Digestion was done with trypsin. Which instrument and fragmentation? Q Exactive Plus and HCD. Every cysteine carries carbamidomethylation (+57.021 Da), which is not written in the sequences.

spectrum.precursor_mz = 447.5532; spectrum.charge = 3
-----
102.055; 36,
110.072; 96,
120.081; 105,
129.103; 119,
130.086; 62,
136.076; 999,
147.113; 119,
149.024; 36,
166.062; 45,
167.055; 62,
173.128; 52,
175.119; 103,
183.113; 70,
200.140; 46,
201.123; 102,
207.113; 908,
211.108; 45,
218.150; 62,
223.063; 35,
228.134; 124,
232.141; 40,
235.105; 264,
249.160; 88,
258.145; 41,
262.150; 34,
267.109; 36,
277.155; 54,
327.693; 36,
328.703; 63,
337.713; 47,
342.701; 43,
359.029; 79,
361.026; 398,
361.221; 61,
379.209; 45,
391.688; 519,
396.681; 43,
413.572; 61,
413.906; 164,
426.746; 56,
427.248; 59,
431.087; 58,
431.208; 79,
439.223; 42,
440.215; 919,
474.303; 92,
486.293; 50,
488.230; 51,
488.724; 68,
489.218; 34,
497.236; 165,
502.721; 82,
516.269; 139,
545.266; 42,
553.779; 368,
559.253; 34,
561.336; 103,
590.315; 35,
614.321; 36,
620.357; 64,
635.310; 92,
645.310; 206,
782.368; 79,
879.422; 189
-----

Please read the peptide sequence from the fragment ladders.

The uncharged mass of the precursor at m/z 447.5532 (3+) is 1339.638 Da.

y series from the C-terminal end, starting value H2O + H+ (19.018):
y1 175.119: +156.101 = R
y2 232.141: +57.022 = G
y3 379.209: +147.068 = F
y4 516.269: +137.060 = H
y5 645.310: +129.041 = E
y6 782.368: +137.058 = H
y7 879.422: +97.054 = P
Going from the last y ion to the whole peptide (MH+): 461.22 = a gap (residues unknown)

These steps get as far as <gap 461.22>PHEHFGR, leaving the gaps open.

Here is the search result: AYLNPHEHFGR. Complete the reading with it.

461.22 Da is AYLN, whose residues add up to 461.227.
Total: 1339.642 Da calculated, 1339.638 Da from the precursor.

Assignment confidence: 99%
Matched peaks:
102.055: Imm-E
110.072: Imm-H
120.081: Imm-F
136.076: Imm-Y
175.119: y1+
200.140: internal LN-CO
207.113: a2+
228.134: internal LN
232.141: y2+
235.105: b2+
249.160: internal YL-CO
267.109: internal HE
277.155: internal YL
379.209: y3+
391.688: y6++
431.208: y7-H2O++
440.215: y7++
488.230: y8-H2O++
488.724: y8-NH3++
497.236: y8++
516.269: y4+
545.266: y9-NH3++
553.779: y9++
635.310: y10++
645.310: y5+
782.368: y6+
879.422: y7+